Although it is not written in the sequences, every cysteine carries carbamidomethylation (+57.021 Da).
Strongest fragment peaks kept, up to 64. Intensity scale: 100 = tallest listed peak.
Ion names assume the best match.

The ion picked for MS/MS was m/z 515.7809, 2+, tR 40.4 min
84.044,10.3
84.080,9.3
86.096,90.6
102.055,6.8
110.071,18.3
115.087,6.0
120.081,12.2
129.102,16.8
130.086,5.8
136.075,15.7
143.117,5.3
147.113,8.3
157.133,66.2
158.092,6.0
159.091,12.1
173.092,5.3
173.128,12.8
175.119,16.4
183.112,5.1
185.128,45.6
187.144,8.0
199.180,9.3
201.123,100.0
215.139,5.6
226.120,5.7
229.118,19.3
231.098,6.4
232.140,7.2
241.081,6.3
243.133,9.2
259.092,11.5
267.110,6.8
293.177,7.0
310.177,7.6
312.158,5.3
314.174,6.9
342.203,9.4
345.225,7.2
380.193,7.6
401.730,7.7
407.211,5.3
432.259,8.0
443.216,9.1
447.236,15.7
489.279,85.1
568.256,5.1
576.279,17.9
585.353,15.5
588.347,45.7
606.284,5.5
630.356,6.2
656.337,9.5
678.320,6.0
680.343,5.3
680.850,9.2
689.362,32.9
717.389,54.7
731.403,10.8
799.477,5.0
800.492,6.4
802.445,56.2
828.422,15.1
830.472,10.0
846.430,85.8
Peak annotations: 175.119 [y1 +R], 232.140 [y2 +G], 345.225 [y3 +L], 432.259 [y4 +S], 489.279 [y5 +G], 588.347 [y6 +V], 717.389 [y7 +E], 846.430 [y8 +E], 185.128 [b2 +AL], 314.174 [b3 +E], 443.216 [b4 +E], 158.092 [y1-NH3], 828.422 [y8-H2O], 157.133 [a2], 173.128 [internal SL-CO], 183.112 [internal SL-H2O], 201.123 [internal SL], 215.139 [internal LE-CO], 229.118 [internal EV], 231.098 [internal EE-CO], 241.081 [internal EE-H2O], 243.133 [internal LE], 259.092 [internal EE], 84.044 [immonium E-H2O], 86.096 [immonium L/I], 102.055 [immonium E]
ID: ALEEVGSLGR - confident
Modified residues: none; Molecular formula: C43H75N13O16; Calculated monoisotopic mass: 1029.5455 Da; Share of listed intensity explained: 64%; Cleavages seen: 8 of 9; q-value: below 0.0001; Source protein: Uncharacterized protein (TGME49_211460, A0A125YMI0); Species: Toxoplasma gondii

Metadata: The sample under study is from Toxoplasma gondii ME49. The sample: strain: ME49; extract: in-gel tryptic digest. The digestion used trypsin. Source instrument: Orbitrap Eclipse.